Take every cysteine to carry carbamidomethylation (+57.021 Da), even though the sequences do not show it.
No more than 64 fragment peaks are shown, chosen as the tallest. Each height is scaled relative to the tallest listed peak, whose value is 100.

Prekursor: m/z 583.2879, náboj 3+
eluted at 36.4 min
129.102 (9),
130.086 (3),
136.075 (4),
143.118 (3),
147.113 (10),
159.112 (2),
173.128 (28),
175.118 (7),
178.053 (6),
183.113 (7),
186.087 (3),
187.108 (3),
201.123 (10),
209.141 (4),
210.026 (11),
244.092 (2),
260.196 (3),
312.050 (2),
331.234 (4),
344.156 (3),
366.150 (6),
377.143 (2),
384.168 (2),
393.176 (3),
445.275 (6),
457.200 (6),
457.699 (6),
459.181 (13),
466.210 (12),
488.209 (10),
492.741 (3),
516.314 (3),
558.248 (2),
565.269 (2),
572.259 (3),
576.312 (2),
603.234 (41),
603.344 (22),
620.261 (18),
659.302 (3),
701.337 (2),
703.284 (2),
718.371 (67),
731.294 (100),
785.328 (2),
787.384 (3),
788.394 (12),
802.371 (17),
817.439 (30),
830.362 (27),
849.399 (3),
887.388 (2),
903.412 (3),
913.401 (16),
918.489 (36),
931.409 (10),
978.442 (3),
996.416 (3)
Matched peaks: y1 = 147.11, y2 = 260.20, y3 = 331.23, y4 = 445.28, y5 = 516.31, y6 = 603.34, y7 = 718.37, y8 = 817.44, y9 = 918.49, b4 = 488.21, b5 = 603.23, b6 = 731.29, b6(2+) = 366.15, b7 = 830.36, b8 = 931.41, b8(2+) = 466.21, y1-H2O = 129.10, y1-NH3 = 130.09, b8-H2O = 913.40, b8-H2O(2+) = 457.20, b8-NH3(2+) = 457.70, a7 = 802.37, a8 = 903.41, internal VT-CO = 173.13, internal VT-H2O = 183.11, internal AN = 186.09, internal VT = 201.12, internal DQ = 244.09, internal SANA = 344.16
Ranking:
  DRTDDQVTVDSANAIK - 0.99
Modifications: none | Elemental formula: C70H118N22O30 | Matched intensity: 80% | Cleavages seen: 12 of 15 | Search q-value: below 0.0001 | Source protein: Isocitrate dehydrogenase [NADP] (RAM_04255, A0A9R0U699) | Position in protein: 50-65 | Order taken from the database: D1-D4

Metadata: Species: Amycolatopsis mediterranei S699. Sample conditions: material: cells. The proteins were cleaved with trypsin. Acquisition was done on Q Exactive.